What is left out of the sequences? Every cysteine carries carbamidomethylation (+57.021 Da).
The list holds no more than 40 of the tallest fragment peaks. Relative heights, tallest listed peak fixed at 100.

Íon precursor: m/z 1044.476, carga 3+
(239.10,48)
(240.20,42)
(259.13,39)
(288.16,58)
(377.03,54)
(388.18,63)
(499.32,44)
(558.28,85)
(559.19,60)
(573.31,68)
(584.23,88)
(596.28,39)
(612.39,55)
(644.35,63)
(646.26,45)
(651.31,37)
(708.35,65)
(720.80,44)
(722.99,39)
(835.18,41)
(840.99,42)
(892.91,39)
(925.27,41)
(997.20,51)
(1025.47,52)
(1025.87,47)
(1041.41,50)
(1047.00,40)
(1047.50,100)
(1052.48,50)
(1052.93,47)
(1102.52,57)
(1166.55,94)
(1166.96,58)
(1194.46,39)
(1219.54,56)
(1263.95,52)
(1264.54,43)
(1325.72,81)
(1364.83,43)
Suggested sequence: none found
Measured neutral mass: 3130.406 Da

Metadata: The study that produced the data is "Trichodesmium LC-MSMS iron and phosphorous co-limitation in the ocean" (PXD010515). Biological source: Trichodesmium erythraeum IMS101. Recorded for this sample: strain: IMS101. Protease for the digest: trypsin. Instrument | Orbitrap Fusion. Expect fragment mass errors of up to 0.5 m/z.